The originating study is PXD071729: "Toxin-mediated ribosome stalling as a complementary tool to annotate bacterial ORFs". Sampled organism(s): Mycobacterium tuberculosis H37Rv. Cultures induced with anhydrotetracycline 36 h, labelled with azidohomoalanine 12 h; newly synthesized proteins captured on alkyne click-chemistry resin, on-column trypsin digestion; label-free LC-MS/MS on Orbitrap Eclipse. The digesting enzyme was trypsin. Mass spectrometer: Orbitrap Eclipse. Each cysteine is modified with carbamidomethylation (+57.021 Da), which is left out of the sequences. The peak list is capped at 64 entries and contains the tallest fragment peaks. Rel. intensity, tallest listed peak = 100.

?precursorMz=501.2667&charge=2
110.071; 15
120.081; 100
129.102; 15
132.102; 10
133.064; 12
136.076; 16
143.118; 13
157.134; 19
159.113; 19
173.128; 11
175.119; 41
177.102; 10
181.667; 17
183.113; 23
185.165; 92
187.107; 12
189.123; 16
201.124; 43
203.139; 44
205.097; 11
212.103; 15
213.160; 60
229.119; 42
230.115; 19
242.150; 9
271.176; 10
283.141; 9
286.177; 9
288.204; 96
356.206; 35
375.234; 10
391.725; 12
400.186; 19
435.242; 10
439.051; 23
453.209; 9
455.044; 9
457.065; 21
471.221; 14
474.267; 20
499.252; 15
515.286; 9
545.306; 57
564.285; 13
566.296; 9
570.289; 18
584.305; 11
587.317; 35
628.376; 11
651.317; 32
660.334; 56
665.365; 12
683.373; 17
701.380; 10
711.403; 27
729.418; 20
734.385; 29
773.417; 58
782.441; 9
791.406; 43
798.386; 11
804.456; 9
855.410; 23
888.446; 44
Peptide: LDLDAADLR (99%)
Mods: none; Precursor mass error: -0.1 ppm; Backbone bonds with an ion: 7 of 8; Source protein: HTH-type transcriptional regulator Rv0792c (Rv0792c, O86331); Protein positions: 6-14; Stretches of unproven order: A6-D7
Ion assignments:
- 175.119: y1
- 201.124: a2
- 229.119: b2
- 271.176: y2-NH3
- 288.204: y2
- 474.267: y4
- 545.306: y5
- 660.334: y6
- 773.417: y7
- 888.446: y8
Likely interfering peptide: FGFSEIM(ox)R (2+), giving b2 205.097, y3 435.242, y4 564.285, y5 651.317, y6 798.386, y7 855.410